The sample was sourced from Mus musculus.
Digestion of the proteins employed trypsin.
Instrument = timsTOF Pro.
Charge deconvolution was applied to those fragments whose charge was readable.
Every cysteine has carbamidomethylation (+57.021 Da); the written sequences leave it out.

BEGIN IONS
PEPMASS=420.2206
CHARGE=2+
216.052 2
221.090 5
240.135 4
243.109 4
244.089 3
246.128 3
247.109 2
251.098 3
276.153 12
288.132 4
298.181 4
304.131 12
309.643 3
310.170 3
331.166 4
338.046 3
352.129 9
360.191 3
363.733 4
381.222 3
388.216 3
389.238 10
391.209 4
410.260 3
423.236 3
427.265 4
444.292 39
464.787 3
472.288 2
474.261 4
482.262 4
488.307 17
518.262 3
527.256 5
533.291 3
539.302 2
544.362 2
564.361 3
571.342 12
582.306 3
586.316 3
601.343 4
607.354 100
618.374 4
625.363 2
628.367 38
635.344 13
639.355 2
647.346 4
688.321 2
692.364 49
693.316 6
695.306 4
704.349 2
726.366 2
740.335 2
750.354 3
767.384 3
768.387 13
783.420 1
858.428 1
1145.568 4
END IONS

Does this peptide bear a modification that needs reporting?
Yes, the peptide is modified: oxidation on M3.

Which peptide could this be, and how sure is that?
FGM[Oxidation]VLEK
ID confidence: 0.99

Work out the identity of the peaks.
m/z 276.153: y2
m/z 288.132: b3-CH4SO
m/z 304.131: GM[Oxidation]V internal
m/z 352.129: b3
m/z 389.238: y3
m/z 488.307: y4
m/z 571.342: y5-CH4SO
m/z 628.367: y6-CH4SO
m/z 635.344: y5
m/z 692.364: y6
m/z 693.316: b6